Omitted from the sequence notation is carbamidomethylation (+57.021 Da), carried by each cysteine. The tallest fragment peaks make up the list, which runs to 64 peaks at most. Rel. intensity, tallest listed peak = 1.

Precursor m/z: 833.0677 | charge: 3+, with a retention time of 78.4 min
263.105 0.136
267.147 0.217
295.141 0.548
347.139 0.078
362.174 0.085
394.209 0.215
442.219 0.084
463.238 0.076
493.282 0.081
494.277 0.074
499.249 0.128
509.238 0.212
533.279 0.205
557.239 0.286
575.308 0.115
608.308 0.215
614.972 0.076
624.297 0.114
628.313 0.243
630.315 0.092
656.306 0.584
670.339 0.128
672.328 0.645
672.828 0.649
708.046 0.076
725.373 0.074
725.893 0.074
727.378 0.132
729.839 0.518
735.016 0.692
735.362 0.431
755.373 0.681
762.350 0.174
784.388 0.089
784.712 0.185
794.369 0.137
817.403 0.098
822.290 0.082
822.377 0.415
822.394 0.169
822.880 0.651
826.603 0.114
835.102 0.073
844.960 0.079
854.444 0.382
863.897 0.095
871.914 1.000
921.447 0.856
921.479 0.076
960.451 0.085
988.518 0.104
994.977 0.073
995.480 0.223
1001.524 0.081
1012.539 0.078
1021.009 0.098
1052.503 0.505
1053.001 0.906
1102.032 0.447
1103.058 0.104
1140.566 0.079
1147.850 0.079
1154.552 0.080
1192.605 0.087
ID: FFVN(+0.98)FVVGQDPGSDVAFHFNPR (0.99)
Theoretical neutral mass: 2496.1862 Da | Intensity explained: 71% | Cleavages seen: 11 of 21 | Protein match: Galectin-4 (LGALS4, P56470) | Species: Homo sapiens | Neutral mass: 2496.181 Da
Identified fragments: y16^2 871.914 | y19^2 iso1 1053.001 | y17^2 921.447 | y20^3 735.016 | b6 755.373 | y15^2 iso1 822.880 | y12^2 iso1 672.828 | y12^2 672.328 | b5 656.306 | b2 295.141 | y13^2 729.839 | y19^2 1052.503 | y20^2 1102.032 | y15^2 822.377 | b7 854.444 | a5 628.313 | y4^2 267.147 | b3 394.209 | b4 509.238 | y4 533.279 | a6 727.378 | y5 670.339 | y6 817.403 | b10 1154.552 | y18^2 994.977

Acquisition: The sample comes from Homo sapiens. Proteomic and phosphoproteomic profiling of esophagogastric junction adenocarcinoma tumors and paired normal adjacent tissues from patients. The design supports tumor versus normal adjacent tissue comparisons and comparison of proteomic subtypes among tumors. Conditions of this sample: material: esophagogastric junction tissue. Digestion of the proteins employed trypsin. Instrument of acquisition: autoflex.